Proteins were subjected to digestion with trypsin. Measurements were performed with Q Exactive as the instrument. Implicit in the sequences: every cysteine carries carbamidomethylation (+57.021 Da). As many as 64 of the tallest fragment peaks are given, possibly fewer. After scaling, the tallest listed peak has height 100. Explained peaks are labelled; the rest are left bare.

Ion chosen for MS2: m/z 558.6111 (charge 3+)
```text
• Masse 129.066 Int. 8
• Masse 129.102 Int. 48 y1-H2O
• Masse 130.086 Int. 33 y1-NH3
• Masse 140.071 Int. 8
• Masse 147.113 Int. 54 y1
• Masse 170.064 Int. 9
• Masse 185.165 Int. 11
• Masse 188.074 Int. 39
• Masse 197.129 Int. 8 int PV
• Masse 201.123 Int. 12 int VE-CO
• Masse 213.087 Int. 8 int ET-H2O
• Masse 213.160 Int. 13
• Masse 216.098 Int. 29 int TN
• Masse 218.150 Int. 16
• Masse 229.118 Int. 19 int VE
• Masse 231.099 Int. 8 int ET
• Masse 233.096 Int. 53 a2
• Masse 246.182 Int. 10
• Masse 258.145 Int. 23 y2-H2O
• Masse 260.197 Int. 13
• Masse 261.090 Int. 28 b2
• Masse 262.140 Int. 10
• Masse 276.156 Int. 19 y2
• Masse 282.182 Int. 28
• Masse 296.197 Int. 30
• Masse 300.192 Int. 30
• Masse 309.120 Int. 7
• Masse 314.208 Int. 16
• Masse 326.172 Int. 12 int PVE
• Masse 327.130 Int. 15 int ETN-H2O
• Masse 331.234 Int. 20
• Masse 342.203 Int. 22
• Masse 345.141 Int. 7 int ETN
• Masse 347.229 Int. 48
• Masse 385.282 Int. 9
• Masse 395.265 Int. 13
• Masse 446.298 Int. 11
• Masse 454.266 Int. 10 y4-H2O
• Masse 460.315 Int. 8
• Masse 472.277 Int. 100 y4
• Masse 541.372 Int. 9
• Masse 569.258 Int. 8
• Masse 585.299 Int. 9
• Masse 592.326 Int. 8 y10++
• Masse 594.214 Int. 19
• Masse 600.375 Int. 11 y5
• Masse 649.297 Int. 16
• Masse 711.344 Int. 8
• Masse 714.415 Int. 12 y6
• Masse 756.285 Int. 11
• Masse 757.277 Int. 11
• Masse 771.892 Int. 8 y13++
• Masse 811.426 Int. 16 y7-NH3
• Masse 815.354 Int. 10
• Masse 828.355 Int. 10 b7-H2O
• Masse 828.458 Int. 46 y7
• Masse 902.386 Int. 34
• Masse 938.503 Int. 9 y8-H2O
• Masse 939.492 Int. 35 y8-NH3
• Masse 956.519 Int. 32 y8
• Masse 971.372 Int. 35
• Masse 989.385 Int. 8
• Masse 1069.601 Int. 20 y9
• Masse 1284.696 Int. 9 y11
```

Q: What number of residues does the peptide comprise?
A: 14 residues long.

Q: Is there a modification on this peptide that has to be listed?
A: Negative.

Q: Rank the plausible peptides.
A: MEETNLQNNKPVEK
Assignment confidence: 0.99

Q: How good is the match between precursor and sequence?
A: The deviation from the calculated m/z of 558.6103 is +1.5 ppm.

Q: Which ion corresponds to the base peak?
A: The peak at m/z 472.277 belongs to y4, i.e. the last 4 residues (PVEK), charge 1+.